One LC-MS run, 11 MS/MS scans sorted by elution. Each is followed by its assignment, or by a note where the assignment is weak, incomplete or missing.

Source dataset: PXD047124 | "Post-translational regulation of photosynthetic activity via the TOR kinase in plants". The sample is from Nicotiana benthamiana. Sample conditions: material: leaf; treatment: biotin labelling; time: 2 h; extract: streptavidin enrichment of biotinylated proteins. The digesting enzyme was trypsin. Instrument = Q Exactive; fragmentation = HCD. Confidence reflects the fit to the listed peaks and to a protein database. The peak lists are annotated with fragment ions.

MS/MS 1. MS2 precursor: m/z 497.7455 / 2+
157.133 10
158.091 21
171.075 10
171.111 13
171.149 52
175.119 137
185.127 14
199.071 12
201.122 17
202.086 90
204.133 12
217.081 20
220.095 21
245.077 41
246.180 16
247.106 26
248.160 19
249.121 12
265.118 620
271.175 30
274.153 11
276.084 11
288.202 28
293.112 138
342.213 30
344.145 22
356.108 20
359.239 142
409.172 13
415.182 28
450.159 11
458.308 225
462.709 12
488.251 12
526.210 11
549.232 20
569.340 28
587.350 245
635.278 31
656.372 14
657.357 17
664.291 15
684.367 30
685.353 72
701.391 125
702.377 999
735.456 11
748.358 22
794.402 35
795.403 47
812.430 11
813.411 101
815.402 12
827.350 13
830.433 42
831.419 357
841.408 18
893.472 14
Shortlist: none found
Seems to contain ions of: YENEVALR, 2+, precursor 497.25. Ions: 175.119: y1+; 288.202: y2+; 293.112: b2+; 359.239: y3+; 458.308: y4+; 587.350: y5+; 701.391: y6+; 830.433: y7+

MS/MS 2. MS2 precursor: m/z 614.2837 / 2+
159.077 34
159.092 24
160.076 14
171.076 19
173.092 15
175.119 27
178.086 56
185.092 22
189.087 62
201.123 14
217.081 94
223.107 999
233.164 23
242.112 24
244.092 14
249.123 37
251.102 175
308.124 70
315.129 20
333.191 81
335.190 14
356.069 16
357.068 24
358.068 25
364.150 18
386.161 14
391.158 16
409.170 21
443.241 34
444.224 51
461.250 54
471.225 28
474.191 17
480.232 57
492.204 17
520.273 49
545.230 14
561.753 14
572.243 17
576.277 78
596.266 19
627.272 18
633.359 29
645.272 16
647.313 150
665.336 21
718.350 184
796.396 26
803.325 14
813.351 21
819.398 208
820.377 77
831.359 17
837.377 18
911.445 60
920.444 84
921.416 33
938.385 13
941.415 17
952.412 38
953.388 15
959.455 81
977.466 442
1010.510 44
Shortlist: unassigned

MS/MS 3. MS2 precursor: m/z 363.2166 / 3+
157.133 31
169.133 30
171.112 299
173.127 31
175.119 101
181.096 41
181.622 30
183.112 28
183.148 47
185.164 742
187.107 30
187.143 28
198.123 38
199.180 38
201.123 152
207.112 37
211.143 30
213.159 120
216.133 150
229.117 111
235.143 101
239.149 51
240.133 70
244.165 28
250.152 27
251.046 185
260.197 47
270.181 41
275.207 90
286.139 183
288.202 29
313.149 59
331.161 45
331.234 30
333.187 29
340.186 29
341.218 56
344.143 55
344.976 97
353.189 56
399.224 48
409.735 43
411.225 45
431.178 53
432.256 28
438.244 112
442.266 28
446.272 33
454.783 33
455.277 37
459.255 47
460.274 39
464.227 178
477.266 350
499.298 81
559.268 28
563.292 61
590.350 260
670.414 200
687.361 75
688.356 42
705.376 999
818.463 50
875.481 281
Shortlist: not identified

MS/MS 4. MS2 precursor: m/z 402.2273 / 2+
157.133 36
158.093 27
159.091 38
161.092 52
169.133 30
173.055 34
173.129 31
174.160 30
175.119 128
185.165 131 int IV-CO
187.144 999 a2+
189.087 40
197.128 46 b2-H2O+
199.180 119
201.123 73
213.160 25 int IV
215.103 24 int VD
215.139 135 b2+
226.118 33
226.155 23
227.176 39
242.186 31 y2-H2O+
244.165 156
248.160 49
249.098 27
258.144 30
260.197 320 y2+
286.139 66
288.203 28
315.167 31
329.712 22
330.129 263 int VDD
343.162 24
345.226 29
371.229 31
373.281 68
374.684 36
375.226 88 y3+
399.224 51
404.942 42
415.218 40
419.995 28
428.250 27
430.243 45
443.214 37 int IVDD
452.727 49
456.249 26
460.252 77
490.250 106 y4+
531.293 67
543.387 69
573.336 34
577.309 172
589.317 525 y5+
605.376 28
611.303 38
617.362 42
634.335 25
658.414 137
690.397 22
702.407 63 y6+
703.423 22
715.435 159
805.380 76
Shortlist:
1. TIVDDLK [0.80]

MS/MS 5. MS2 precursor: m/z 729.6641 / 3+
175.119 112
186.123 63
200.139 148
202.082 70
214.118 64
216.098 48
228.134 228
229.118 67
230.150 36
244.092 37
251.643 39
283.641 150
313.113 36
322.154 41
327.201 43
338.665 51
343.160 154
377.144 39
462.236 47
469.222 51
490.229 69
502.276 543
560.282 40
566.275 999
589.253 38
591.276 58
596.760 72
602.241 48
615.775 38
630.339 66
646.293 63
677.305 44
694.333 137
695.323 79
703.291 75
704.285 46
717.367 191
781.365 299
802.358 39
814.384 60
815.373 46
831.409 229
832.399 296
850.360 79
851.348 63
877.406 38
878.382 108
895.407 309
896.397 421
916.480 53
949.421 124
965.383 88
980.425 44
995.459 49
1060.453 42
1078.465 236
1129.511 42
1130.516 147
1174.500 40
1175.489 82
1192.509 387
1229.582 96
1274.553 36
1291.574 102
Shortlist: none found

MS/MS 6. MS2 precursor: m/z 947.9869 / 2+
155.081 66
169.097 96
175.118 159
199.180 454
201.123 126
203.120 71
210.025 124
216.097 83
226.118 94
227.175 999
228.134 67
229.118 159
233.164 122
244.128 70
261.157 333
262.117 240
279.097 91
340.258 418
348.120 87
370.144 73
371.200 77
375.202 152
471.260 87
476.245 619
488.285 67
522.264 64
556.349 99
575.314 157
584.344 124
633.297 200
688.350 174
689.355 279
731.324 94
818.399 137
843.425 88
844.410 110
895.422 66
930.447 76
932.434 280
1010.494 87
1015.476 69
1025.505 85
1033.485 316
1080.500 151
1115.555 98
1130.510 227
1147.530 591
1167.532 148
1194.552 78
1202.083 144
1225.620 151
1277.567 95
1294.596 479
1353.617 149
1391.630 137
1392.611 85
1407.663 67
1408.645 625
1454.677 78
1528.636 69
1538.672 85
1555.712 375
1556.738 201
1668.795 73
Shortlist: no confident match

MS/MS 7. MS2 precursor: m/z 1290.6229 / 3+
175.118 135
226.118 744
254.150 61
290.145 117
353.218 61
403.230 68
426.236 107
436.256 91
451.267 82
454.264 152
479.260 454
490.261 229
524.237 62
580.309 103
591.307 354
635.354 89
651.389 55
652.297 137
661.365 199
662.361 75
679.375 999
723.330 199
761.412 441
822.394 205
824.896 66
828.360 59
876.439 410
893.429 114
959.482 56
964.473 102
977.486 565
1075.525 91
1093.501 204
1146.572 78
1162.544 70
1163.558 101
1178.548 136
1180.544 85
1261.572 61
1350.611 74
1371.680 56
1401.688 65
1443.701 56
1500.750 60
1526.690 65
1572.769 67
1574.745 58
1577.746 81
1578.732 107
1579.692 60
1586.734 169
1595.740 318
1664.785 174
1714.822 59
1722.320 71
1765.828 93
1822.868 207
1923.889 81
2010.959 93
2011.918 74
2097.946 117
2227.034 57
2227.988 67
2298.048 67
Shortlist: not identified

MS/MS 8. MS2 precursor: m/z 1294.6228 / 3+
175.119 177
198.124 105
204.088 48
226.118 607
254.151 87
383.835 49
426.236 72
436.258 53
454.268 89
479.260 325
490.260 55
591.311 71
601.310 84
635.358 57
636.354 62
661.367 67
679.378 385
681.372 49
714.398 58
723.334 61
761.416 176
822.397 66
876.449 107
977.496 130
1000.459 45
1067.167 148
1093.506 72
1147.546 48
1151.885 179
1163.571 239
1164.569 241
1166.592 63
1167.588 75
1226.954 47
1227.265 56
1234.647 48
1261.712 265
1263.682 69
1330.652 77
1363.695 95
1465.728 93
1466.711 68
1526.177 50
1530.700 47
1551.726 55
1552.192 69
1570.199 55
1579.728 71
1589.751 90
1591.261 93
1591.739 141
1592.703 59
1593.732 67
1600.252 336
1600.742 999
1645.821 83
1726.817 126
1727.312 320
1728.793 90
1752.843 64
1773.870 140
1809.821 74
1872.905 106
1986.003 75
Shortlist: no peptide assigned

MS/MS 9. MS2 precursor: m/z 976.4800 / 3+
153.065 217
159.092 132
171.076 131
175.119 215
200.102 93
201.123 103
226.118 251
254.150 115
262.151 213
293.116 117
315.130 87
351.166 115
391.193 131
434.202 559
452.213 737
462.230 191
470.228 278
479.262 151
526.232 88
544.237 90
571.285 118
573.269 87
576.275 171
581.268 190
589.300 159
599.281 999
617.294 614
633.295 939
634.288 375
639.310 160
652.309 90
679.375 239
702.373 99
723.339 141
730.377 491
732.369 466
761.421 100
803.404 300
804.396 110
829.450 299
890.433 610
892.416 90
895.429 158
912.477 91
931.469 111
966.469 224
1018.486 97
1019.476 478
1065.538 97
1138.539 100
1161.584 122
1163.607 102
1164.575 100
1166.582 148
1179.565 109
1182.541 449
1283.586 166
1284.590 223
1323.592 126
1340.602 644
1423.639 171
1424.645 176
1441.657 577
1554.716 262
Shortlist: unassigned

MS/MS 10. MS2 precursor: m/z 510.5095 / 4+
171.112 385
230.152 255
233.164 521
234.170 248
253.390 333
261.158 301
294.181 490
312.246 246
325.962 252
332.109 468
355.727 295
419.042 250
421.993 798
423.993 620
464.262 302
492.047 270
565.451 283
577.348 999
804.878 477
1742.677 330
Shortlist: unassigned

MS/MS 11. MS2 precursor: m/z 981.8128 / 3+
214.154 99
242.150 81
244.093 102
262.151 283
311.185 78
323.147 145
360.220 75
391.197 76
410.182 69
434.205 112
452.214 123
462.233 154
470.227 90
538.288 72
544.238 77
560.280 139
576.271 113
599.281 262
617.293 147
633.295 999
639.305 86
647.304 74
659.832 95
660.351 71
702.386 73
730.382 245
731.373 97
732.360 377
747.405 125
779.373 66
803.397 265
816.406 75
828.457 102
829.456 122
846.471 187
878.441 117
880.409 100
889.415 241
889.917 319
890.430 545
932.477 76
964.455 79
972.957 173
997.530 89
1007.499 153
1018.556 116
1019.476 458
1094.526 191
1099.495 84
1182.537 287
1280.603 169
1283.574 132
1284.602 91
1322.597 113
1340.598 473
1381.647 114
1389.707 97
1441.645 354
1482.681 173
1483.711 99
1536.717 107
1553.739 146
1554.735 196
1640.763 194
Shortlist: no peptide assigned